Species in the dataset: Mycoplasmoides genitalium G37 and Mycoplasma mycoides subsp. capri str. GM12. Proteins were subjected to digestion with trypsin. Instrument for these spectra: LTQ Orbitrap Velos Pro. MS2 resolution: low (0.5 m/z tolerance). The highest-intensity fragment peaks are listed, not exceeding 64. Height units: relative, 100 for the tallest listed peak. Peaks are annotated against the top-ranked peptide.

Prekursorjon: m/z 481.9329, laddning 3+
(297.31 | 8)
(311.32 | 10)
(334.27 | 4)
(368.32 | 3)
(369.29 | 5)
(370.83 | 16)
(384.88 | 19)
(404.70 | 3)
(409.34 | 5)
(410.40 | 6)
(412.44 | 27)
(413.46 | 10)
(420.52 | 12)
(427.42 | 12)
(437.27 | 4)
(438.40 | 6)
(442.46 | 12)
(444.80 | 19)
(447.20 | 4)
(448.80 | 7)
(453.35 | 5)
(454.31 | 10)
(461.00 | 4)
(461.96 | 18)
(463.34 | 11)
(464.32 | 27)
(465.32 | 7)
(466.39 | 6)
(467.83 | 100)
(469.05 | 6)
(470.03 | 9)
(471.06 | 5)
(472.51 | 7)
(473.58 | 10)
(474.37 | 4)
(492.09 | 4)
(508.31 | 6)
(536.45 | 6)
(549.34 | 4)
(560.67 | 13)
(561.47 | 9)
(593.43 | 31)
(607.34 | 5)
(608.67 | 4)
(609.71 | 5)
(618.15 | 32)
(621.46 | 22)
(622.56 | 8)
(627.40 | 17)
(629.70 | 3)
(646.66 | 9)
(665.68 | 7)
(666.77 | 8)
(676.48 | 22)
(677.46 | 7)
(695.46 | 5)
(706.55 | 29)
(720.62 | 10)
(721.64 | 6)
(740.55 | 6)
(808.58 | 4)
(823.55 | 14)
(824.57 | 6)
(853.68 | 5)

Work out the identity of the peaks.
676.48 is y6, 823.55 is y7, 412.44 is y7++, 508.31 is b5, 621.46 is b6, 311.32 is b6++, 384.88 is b7++, 442.46 is b8++, 622.56 is b6 iso1, 677.46 is y6 iso1, 824.57 is y7 iso1

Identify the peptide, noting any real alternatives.
VHGTLLFDVDLSK, probability 98%

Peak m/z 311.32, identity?
The ion observed at m/z 311.32 is b6++. It represents the first 6 residues (VHGTLL), charge 2+.

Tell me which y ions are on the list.
y6 and y7.

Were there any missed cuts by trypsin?
None present.

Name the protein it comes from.
lipoate--protein ligase (TS59_0298, A0AAE2EIA9, Mycoplasma mycoides), residues 145 to 157.